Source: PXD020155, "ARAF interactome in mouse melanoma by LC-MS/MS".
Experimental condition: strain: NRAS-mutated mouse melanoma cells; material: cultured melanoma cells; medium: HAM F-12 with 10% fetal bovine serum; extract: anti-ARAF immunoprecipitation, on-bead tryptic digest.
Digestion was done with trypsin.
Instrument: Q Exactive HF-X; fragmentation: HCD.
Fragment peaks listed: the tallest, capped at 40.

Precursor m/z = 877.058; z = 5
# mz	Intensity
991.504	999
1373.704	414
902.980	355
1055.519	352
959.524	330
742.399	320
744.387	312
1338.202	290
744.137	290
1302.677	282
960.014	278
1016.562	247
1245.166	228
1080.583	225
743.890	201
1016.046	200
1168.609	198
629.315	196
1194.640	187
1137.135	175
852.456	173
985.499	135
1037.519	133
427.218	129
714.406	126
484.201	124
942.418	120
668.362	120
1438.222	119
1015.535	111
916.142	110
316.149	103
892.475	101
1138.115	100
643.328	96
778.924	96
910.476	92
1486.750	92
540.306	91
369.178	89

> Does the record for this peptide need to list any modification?
No, none to report.

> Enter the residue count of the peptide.
Its length is 40 residues.

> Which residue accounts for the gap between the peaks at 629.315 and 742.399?
With a residue mass of 113.084, leucine or isoleucine (L/I) matches the gap of 113.084.

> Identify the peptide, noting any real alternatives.
VTDLAELPSEILGAPEAADTDLEILTFETKNPTELAERLR [very strong]

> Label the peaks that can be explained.
714.406 (y12++), 778.924 (y13++), 852.456 (y14++), 902.980 (y15++), 959.524 (y16++), 1016.046 (y17++), 1080.583 (y18++), 1137.135 (y19++), 1194.640 (y20++), 1245.166 (y21++), 1302.677 (y22++), 1338.202 (y23++), 892.475 (y23+++), 1373.704 (y24++), 916.142 (y24+++), 1438.222 (y25++), 1486.750 (y26++), 991.504 (y26+++), 316.149 (b3), 629.315 (b6), 742.399 (b7), 1055.519 (b10), 1168.609 (b11), 1037.519 (b10-H2O), 369.178 (internal APEA), 427.218 (internal ELPS), 484.201 (internal PEAAD)

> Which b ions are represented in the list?
b3, b6, b7, b10 and b11.

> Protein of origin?
HECT domain E3 ubiquitin protein ligase 4 (Hectd4, E9Q2E4), residues 40 to 79.

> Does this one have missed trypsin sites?
Missed cleavages: 2; C-terminal to K30 and R38.

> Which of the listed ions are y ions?
y12, y13, y14, y15, y16, y17, y18, y19, y20, y21, y22, y23, y24, y25 and y26.